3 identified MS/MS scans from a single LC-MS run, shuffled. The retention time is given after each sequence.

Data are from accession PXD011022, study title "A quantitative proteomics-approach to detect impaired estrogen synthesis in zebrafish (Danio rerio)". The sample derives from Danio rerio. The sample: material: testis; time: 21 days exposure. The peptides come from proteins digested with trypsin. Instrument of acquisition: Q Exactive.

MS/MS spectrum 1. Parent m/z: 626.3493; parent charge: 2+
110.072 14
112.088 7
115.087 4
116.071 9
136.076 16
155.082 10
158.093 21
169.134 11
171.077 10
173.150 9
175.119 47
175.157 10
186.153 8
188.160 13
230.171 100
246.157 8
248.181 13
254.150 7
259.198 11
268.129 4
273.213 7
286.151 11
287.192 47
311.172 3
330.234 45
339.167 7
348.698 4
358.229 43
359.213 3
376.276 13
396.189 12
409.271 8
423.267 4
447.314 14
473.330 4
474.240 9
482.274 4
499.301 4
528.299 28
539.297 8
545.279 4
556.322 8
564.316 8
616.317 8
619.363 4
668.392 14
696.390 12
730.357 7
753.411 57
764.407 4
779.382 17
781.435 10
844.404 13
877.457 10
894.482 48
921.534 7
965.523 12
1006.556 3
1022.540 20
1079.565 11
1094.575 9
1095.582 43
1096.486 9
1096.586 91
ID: (tmt)-GAP(ox)GPAGPVGAR (fairly confident, 90%)
Fragment assignments:
110.072 14 unassigned
112.088 7 Imm-R-NH3
115.087 4 unassigned
116.071 9 unassigned
136.076 16 unassigned
155.082 10 int GP
158.093 21 y1-NH3
169.134 11 unassigned
171.077 10 int P(ox)G
173.150 9 unassigned
175.119 47 y1
175.157 10 unassigned
186.153 8 unassigned
188.160 13 unassigned
230.171 100 cleaved tag
246.157 8 y2
248.181 13 unassigned
254.150 7 int GPV
259.198 11 a1
268.129 4 int P(ox)GP
273.213 7 unassigned
286.151 11 y3-NH3
287.192 47 b1
311.172 3 int GPVG
330.234 45 a2
339.167 7 int AP(ox)GP
348.698 4 unassigned
358.229 43 b2
359.213 3 unassigned
376.276 13 unassigned
396.189 12 int P(ox)GPAG
409.271 8 unassigned
423.267 4 unassigned
447.314 14 unassigned
473.330 4 unassigned
474.240 9 unassigned
482.274 4 y5-NH3
499.301 4 y5
528.299 28 b4
539.297 8 y6-NH3
545.279 4 unassigned
556.322 8 y6
564.316 8 unassigned
616.317 8 unassigned
619.363 4 unassigned
668.392 14 a6
696.390 12 b6
730.357 7 unassigned
753.411 57 b7
764.407 4 y9-NH3
779.382 17 unassigned
781.435 10 y9
844.404 13 unassigned
877.457 10 y10-NH3
894.482 48 y10
921.534 7 unassigned
965.523 12 y11
1006.556 3 b10
1022.540 20 unassigned
1079.565 11 unassigned
1094.575 9 unassigned
1095.582 43 unassigned
1096.486 9 unassigned
1096.586 91 unassigned
RT: 5.5 min

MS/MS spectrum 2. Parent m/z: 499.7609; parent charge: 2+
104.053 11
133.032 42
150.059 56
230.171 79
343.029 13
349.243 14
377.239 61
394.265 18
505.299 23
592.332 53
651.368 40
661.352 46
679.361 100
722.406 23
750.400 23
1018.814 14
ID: (tmt)-FQSSAVM (confident, 99%)
Fragment assignments:
104.053 11 Imm-M
133.032 42 unassigned
150.059 56 y1
230.171 79 cleaved tag
343.029 13 unassigned
349.243 14 a1
377.239 61 b1
394.265 18 unassigned
505.299 23 b2
592.332 53 b3
651.368 40 a4
661.352 46 b4-H2O
679.361 100 b4
722.406 23 a5
750.400 23 b5
1018.814 14 unassigned
RT: 34.1 min

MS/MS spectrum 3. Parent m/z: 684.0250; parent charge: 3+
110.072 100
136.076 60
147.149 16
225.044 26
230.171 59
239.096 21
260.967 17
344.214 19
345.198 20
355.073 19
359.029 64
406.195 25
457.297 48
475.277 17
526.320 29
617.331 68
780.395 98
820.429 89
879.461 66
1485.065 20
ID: (tmt)-NIC(cam)YVITHGEEK(tmt)E (confident, 99%)
Fragment assignments:
110.072 100 Imm-H
136.076 60 Imm-Y
147.149 16 unassigned
225.044 26 unassigned
230.171 59 cleaved tag
239.096 21 unassigned
260.967 17 unassigned
344.214 19 b1
345.198 20 unassigned
355.073 19 unassigned
359.029 64 unassigned
406.195 25 unassigned
457.297 48 b2
475.277 17 unassigned
526.320 29 unassigned
617.331 68 b3
780.395 98 b4
820.429 89 y5
879.461 66 b5
1485.065 20 unassigned
RT: 37.3 min